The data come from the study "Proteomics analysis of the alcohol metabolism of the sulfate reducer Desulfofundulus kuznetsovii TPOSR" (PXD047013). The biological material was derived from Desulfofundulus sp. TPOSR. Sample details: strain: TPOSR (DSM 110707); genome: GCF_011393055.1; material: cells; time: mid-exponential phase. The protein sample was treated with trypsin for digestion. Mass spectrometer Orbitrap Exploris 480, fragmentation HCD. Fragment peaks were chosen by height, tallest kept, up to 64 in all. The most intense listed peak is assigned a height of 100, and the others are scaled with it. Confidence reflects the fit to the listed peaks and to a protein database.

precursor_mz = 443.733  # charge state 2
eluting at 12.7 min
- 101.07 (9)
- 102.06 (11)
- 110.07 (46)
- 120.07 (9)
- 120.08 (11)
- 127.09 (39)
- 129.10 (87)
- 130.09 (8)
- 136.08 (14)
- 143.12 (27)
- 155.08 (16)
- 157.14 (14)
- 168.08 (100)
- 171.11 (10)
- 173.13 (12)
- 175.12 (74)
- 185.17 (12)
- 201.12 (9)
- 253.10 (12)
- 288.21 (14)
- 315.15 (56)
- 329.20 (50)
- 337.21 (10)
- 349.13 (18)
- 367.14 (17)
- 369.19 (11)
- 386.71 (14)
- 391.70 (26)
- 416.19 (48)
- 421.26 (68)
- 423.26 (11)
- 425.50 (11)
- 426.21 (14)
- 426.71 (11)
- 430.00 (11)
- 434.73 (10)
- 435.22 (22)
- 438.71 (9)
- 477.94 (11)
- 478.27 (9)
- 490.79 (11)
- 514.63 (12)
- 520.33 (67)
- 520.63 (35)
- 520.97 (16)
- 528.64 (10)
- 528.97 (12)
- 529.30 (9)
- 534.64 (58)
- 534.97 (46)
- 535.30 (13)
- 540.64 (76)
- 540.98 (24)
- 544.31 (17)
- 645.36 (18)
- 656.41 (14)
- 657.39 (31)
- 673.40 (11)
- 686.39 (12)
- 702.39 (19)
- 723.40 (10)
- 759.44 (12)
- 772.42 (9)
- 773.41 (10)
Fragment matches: 110.07 Imm-H, 120.08 Imm-F, 175.12 y1, 329.20 y5^2, 349.13 b3-H2O, 367.14 b3, 386.71 y6^2, 421.26 y3, 434.73 precursor-H2O^2, 435.22 precursor-NH3^2, 520.33 y4, 657.39 y5, 772.42 y6
Peptide call: NDHVFVR
Confidence in the match: 0.98
Other possibilities: none found
Mods: none
Molecular formula: C39H59N13O11
Monoisotopic mass: 885.4457 Da
Matched intensity: 29%
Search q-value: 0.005
Cleavage: one end was not made by the enzyme